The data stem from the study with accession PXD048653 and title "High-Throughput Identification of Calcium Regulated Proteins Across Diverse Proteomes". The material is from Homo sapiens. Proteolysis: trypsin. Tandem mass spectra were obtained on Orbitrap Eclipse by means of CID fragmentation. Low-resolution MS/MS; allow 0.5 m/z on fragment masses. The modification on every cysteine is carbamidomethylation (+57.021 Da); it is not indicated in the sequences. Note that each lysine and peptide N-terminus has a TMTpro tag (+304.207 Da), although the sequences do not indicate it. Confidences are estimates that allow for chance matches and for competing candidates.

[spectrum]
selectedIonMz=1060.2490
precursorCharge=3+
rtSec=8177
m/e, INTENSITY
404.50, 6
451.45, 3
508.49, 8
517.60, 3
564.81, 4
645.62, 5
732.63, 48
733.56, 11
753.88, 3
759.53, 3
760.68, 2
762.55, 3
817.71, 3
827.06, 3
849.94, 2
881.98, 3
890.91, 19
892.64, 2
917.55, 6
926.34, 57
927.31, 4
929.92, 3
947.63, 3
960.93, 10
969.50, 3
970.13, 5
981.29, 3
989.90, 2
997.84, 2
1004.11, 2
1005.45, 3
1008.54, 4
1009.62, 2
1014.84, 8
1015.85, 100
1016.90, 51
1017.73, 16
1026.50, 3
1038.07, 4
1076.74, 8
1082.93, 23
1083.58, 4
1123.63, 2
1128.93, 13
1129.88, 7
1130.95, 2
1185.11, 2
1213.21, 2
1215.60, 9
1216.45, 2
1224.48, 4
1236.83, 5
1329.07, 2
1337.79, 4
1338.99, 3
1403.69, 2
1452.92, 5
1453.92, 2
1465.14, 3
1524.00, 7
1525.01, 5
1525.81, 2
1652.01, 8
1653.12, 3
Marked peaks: 451.45 -> y1 +K, 732.63 -> y4 +PAL, 1015.85 -> y7 +PSV, 508.49 -> y7²⁺, 1128.93 -> y8 +L, 1329.07 -> y10 +SL, 404.50 -> b1 +V, 517.60 -> b2 +I, 645.62 -> b3 +Q, 759.53 -> b4 +N, 947.63 -> b6 +ST, 1076.74 -> b7 +E, 1236.83 -> b8 +C, 1337.79 -> b9 +T, 1452.92 -> b10 +D, 1524.00 -> b11 +A, 1652.01 -> b12 +Q, 890.91 -> b13²⁺ +Q, 926.34 -> b14²⁺ +A, 1082.93 -> b17²⁺ +SLL, 1224.48 -> b20²⁺ +PSV, 817.71 -> b12-H2O²⁺, 960.93 -> b15-H2O²⁺, 1215.60 -> b20-H2O²⁺, 733.56 -> y4 iso1, 760.68 -> b4 iso1, 1016.90 -> y7 iso1, 1129.88 -> y8 iso1, 1338.99 -> b9 iso1, 1453.92 -> b10 iso1, 1525.01 -> b11 iso1, 1653.12 -> b12 iso1
Best match: VIQNSTECTDAQQASLLPSVPALK
Conf.: high
PTMs: only the fixed ones; Molecular formula: C125[13C]14H234N32[15N]4O45S; Theoretical neutral mass: 3177.7201 Da; Error: +1.6 ppm; Bond coverage: 17 of 23; Source protein: Isoform 6 of Ankyrin repeat and KH domain-containing protein 1 (ANKHD1, Q8IWZ3-6); Location: 2511-2534; Neutral mass: 3177.725 Da